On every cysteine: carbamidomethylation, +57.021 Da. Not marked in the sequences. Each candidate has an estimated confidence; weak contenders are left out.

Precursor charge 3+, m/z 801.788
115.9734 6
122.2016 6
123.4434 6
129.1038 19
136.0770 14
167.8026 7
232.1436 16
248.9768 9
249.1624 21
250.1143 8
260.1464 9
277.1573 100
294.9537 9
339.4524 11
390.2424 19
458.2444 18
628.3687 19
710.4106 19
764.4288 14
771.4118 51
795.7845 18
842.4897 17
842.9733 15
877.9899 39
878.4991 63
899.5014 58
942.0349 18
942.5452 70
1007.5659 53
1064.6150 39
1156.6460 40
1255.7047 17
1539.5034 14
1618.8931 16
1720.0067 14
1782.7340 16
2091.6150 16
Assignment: IYIMKADTVIVGTVKAELPEGR
Match probability: 0.90
Runners-up: none close
Modified residues: none
Formula: C108H183N27O32S
Backbone bonds with an ion: 11 of 21
From protein: Tumor necrosis factor receptor superfamily member 8 (TNFRSF8, P28908)
Precursor neutral mass: 2402.342 Da
Explained peaks: 277.1573 b2 | 878.4991 y17²⁺ iso1 | 899.5014 y8 | 1007.5659 y19²⁺ | 771.4118 y7 | 1156.6460 y11 | 877.9899 y17²⁺ | 249.1624 a2 | 390.2424 b3 | 628.3687 y12²⁺ | 458.2444 y4 | 942.0349 y18²⁺ | 795.7845 precursor-H2O³⁺ | 842.4897 y16²⁺ | 1255.7047 y12 | 232.1436 y2 | 136.0770 imm Y | 260.1464 MK internal

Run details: This one is from Homo sapiens. Cleavage enzyme: trypsin. The spectra were recorded with HCD fragmentation.